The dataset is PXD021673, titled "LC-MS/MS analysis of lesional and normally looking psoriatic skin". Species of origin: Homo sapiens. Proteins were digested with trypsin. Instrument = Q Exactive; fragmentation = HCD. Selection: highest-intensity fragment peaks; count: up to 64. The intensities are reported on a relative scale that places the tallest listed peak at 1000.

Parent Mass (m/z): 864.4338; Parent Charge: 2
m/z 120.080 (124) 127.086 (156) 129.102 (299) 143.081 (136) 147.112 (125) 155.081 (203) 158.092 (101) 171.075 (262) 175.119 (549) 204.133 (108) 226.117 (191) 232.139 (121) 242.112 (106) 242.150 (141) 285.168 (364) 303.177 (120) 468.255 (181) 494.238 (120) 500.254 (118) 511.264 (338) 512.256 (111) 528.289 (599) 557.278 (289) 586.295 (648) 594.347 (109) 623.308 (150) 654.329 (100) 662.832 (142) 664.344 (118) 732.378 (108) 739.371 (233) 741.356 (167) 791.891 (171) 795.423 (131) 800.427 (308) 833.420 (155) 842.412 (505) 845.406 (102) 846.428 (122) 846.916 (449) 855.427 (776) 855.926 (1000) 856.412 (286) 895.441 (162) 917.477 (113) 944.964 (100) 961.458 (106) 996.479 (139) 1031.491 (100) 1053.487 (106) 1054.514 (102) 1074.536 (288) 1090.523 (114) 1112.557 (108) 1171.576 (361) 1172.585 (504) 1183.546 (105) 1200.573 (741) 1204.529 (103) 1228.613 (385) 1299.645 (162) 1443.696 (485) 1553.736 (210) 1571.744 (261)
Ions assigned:
175.12 → y1
232.14 → y2
303.18 → y3
528.29 → y6
732.38 → y8
833.42 → y9
1074.54 → y12
1171.58 → y13
586.30 → y13(2+)
1228.61 → y14
1299.65 → y15
1443.70 → y17
285.17 → b3
500.25 → b6
557.28 → b7
654.33 → b8
895.44 → b11
996.48 → b12
1053.49 → b13
1200.57 → b14
1553.74 → b19
158.09 → y1-17
511.26 → y6-17
791.89 → y18-17(2+)
1183.55 → b14-17
1172.59 → a14
855.43 → precursor-18(2+)
855.93 → precursor-17(2+)
127.09 → internal-GP-28
143.08 → internal-AA
155.08 → internal-GP
171.08 → internal-P[+15.9949]G
226.12 → internal-AGP
242.11 → internal-P[+15.9949]GA
120.08 → immonium F
Candidate: GARGSAGPP[+15.9949]GATGFPGAAGR [70%]; else something unlisted [30%]
Precursor neutral mass: 1726.853 Da